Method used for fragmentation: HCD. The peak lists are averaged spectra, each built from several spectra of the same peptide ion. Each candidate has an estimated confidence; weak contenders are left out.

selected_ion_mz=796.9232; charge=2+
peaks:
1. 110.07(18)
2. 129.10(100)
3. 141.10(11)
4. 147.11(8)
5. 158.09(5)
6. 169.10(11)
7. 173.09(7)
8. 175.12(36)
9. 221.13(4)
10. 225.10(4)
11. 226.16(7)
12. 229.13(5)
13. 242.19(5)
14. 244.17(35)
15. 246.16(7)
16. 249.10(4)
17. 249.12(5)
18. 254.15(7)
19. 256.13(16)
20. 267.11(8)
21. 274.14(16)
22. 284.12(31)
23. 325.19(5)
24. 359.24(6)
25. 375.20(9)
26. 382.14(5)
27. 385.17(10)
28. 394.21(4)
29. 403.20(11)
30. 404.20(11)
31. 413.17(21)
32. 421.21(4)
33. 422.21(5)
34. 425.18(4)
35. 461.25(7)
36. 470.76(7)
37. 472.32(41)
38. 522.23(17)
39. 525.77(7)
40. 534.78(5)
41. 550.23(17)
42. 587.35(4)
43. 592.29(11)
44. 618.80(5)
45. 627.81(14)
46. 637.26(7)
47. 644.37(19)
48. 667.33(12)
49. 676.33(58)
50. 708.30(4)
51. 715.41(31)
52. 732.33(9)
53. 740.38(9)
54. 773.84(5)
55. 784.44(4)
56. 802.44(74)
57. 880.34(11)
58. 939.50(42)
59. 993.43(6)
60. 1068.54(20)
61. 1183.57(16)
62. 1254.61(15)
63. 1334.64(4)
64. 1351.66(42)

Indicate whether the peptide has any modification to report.
No modification to report.

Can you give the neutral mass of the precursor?
In daltons, 1591.832, from (m/z − 1.00728) × 2.

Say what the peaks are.
m/z 110.07: imm H
m/z 141.10: int(PA-CO)
m/z 158.09: y1-NH3
m/z 169.10: int(PA)
m/z 175.12: y1
m/z 225.10: int(HS)
m/z 226.16: int(KP)
m/z 229.13: y2-NH3
m/z 242.19: b2
m/z 246.16: y2
m/z 249.10: int(EH-H2O)
m/z 267.11: int(EH)
m/z 284.12: int(PAD)
m/z 359.24: y3
m/z 382.14: int(DEH)
m/z 413.17: int(PADE)
m/z 425.18: int(EHSA)
m/z 461.25: y9-H2O++
m/z 472.32: y4
m/z 525.77: y10-H2O++
m/z 534.78: y10++
m/z 550.23: int(PADEH)
m/z 587.35: y5
m/z 592.29: y11++
m/z 618.80: y12-H2O++
m/z 627.81: y12++
m/z 637.26: int(PADEHS)
m/z 644.37: y6
m/z 667.33: y13-H2O++
m/z 676.33: y13++
m/z 715.41: y7
m/z 740.38: y14++
m/z 784.44: y8-H2O
m/z 802.44: y8
m/z 939.50: y9
m/z 1068.54: y10
m/z 1183.57: y11
m/z 1254.61: y12
m/z 1334.64: y13-NH3
m/z 1351.66: y13

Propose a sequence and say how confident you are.
IKPADEHSAGDIIAR, 0.99

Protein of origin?
Protein phosphatase CheZ (cheZ, P0A9H9), residues 6 to 20.

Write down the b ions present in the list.
b2.

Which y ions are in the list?
y1, y2, y3, y4, y5, y6, y7, y8, y9, y10, y11, y12, y13 and y14.

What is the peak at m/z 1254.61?
Peak m/z 1254.61 -> y12: the last 12 residues (ADEHSAGDIIAR), charge 1+.